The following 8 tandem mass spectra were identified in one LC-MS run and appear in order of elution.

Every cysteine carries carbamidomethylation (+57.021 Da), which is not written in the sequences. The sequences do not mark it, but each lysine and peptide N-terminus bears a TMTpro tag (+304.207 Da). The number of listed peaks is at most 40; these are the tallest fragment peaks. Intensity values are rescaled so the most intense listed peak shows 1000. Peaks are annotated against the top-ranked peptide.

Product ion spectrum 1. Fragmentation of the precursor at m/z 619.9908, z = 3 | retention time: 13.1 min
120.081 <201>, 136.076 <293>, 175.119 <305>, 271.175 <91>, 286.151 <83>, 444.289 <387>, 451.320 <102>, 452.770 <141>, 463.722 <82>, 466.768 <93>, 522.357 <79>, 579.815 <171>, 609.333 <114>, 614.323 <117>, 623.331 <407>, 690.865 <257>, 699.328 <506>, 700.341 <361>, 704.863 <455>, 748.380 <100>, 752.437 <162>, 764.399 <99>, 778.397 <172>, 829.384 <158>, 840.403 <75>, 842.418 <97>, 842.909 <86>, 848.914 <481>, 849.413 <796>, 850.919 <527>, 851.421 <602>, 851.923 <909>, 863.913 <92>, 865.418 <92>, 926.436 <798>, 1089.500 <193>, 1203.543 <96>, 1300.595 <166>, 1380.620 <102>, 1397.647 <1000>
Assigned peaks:
y1: 175.119
y5: 700.341
y6: 829.384
y7: 926.436
y7++: 463.722
y8: 1089.500
y9: 1203.543
y10: 1300.595
y11: 1397.647
y11++: 699.328
b5++: 466.768
b7++: 579.815
b8++: 623.331
b9++: 704.863
b10++: 778.397
b11++: 842.418
y2-NH3: 286.151
y11-NH3: 1380.620
b2-NH3++: 271.175
b4-NH3: 752.437
imm F: 120.081
imm Y: 136.076
Suggested sequence: RPPNYPESYFQR (prob. 99%)
Intensity explained: 54%

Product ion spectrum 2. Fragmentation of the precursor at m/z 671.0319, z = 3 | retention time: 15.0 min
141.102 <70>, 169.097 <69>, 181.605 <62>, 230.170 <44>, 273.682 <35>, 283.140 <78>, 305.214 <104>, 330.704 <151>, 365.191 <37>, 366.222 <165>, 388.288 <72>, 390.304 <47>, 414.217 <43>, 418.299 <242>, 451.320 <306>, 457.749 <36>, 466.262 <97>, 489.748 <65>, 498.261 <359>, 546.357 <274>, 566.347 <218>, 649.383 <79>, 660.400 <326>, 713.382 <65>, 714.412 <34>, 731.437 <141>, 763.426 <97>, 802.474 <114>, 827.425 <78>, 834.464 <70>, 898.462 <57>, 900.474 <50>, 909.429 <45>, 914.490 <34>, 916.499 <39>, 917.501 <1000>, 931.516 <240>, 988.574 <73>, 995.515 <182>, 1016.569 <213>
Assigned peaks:
y1: 451.320
y2: 566.347
y3: 713.382
y4: 827.425
y4++: 414.217
y5: 898.462
y6: 995.515
y6++: 498.261
b1: 418.299
b2: 546.357
b3: 660.400
b4: 731.437
b5: 802.474
b6: 917.501
b7: 1016.569
y3-CH4SO: 649.383
y4-CH4SO: 763.426
y5-CH4SO: 834.464
y6-CH4SO: 931.516
y6-CH4SO++: 466.262
y6-NH3++: 489.748
b4-NH3: 714.412
b6-NH3: 900.474
a1: 390.304
a7: 988.574
internal PA-CO: 141.102
internal PA: 169.097
internal PAN: 283.140
tag ion: 305.214
Suggested sequence: LQNAADVPANM[Oxidation]DK (prob. 99%)
Intensity explained: 87%

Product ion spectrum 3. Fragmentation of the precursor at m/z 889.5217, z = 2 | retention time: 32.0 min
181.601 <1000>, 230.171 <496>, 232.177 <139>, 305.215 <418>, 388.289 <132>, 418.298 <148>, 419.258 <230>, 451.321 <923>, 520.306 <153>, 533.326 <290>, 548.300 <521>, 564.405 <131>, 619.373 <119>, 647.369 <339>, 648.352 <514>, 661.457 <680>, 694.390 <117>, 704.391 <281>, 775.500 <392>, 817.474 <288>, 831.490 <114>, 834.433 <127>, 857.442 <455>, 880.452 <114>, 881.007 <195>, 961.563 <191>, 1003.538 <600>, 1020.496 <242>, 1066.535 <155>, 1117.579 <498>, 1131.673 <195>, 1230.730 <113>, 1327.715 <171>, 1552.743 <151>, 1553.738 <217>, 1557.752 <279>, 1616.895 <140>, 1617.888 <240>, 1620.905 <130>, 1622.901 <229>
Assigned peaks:
y1: 451.321
y2: 564.405
y3: 661.457
y4: 775.500
y6: 961.563
y8: 1131.673
y9: 1230.730
b1: 419.258
b2: 548.300
b3: 647.369
b4: 704.391
b5: 817.474
b7: 1003.538
b8: 1117.579
b10: 1327.715
a2: 520.306
a3: 619.373
prec-NH3++: 881.007
tag ion: 305.215
Suggested sequence: NEVGLADNPLK (prob. 99%)
Intensity explained: 54%

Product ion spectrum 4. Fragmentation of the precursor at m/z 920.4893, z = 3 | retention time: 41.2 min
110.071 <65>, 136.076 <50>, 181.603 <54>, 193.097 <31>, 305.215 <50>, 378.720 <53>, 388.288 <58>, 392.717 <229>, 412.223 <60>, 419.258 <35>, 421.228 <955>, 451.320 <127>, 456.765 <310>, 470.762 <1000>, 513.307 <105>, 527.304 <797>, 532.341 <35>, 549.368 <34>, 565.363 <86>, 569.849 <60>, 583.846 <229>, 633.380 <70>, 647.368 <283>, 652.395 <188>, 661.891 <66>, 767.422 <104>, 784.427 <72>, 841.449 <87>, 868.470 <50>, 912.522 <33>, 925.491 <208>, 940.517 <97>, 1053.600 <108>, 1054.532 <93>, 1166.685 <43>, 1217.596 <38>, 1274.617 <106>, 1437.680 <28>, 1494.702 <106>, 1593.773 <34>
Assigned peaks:
y1: 451.320
y2: 565.363
y3: 652.395
y4: 767.422
y5: 868.470
y6: 925.491
y7: 1054.532
y8: 1217.596
y9: 1274.617
y10: 1437.680
y11: 1494.702
y12: 1593.773
b1: 419.258
b2: 532.341
b3: 647.368
b4: 784.427
b4++: 392.717
b5: 841.449
b5++: 421.228
b6: 940.517
b6++: 470.762
b7: 1053.600
b7++: 527.304
b8: 1166.685
b8++: 583.846
b9++: 633.380
b10++: 661.891
b5-H2O++: 412.223
a6: 912.522
imm H: 110.071
imm Y: 136.076
tag ion: 305.215
Suggested sequence: NLDHGVLLVGYGYEGTDSNK (prob. 99%)
Intensity explained: 89%

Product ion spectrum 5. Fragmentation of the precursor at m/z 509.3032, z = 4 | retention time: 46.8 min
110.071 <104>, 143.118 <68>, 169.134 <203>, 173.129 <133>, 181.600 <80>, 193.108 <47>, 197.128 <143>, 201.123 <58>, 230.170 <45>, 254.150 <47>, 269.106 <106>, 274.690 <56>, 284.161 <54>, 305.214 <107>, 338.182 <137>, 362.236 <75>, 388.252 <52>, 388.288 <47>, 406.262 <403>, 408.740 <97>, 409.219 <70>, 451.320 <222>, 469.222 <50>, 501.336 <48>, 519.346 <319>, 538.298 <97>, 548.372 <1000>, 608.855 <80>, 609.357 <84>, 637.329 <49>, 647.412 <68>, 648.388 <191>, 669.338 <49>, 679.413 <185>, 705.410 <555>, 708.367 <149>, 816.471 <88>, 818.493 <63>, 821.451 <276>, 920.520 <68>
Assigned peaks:
y1: 451.320
y2: 548.372
y2++: 274.690
y3: 679.413
y4: 816.471
y4++: 408.740
y8++: 608.855
b1: 406.262
b2: 519.346
b3: 648.388
b4: 705.410
b5: 818.493
b2-H2O: 501.336
internal TV-CO: 173.129
internal TV: 201.123
internal HM: 269.106
internal TVH: 338.182
internal TVHM: 469.222
imm H: 110.071
tag ion: 305.214
y8++ isotope: 609.357
Suggested sequence: TIEGITVTVHMPK (prob. 99%)
Intensity explained: 71%

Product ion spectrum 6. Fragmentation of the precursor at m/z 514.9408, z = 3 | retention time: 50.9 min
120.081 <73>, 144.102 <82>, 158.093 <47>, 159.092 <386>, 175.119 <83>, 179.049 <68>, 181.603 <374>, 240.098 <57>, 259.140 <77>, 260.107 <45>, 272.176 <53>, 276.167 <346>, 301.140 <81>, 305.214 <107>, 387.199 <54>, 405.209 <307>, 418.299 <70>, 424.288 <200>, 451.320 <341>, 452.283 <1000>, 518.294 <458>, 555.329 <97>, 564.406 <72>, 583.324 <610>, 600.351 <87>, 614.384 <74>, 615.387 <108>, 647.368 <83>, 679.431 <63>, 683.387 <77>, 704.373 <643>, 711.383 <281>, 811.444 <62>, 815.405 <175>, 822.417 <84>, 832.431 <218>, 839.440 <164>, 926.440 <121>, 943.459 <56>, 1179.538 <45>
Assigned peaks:
y1: 175.119
y2: 276.167
y3: 405.209
y4: 518.294
y5: 704.373
y6: 832.431
b1: 452.283
b2: 583.324
b3: 711.383
b4: 839.440
y1-NH3: 158.093
y2-NH3: 259.140
y3-H2O: 387.199
y6-NH3: 815.405
y7-NH3: 943.459
b4-NH3: 822.417
a1: 424.288
a2: 555.329
a3: 683.387
a4: 811.444
internal MQ: 260.107
imm F: 120.081
imm W: 159.092
tag ion: 305.214
Suggested sequence: FMQQWLETR (prob. 99%)
Intensity explained: 76%

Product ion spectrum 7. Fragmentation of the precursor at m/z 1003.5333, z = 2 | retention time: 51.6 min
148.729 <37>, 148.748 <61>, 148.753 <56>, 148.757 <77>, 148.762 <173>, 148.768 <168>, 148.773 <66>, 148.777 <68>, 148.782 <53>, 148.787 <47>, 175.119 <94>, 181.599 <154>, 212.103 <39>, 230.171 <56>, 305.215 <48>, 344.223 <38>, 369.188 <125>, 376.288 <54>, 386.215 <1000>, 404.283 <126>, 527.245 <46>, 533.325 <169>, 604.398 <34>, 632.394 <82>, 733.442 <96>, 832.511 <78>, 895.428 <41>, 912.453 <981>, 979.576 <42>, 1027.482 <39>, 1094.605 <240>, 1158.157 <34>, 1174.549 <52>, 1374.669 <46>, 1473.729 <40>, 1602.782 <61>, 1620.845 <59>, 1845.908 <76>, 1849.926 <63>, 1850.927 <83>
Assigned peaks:
y1: 175.119
y3: 386.215
y8: 912.453
y9: 1027.482
y10: 1174.549
y12: 1374.669
y13: 1473.729
y14: 1602.782
b1: 404.283
b2: 533.325
b3: 632.394
b4: 733.442
b5: 832.511
b6: 979.576
b7: 1094.605
b12: 1620.845
y3-NH3: 369.188
y8-NH3: 895.428
a1: 376.288
a3: 604.398
internal PN: 212.103
internal PNSLD: 527.245
tag ion: 305.215
Suggested sequence: VEVTVFDPNSLDPNR (prob. 99%)
Intensity explained: 73%

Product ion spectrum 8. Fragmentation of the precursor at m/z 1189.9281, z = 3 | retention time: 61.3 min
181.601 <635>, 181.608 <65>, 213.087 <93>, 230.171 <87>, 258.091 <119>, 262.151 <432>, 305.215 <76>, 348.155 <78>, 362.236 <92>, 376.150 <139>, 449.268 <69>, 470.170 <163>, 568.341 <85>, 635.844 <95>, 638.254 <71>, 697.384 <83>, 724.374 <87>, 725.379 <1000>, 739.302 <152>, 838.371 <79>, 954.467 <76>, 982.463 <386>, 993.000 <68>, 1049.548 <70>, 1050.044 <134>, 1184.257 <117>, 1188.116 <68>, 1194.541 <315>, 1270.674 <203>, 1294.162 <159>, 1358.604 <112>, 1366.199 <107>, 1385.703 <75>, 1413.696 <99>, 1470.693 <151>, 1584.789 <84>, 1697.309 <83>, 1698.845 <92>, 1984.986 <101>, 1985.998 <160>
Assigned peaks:
y2: 262.151
y5: 638.254
y6: 739.302
y7: 838.371
y8: 1270.674
y8++: 635.844
y9: 1385.703
y15: 1984.986
y15++: 993.000
y16++: 1049.548
b1: 362.236
b2: 449.268
b4: 725.379
b6: 982.463
b8: 1194.541
b10: 1470.693
b25++: 1697.309
y22-NH3++: 1413.696
a3: 568.341
a4: 697.384
a6: 954.467
prec-NH3+++: 1184.257
internal PD: 213.087
internal PC: 258.091
internal PDY: 376.150
internal PCPD: 470.170
tag ion: 305.215
y16++ isotope: 1050.044
y15 isotope: 1985.998
Suggested sequence: GSFEPCPDYILGQTAEIDKVTCTDSR (prob. 99%)
Intensity explained: 75%

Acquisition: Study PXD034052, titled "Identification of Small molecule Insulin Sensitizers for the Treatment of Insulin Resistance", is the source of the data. The sample material stems from Mus musculus. Experimental condition: multiplex: pooled TMTpro-16plex channels of mixed experimental conditions. Protease used: trypsin. Acquisition details: instrument Orbitrap Eclipse, fragmentation HCD.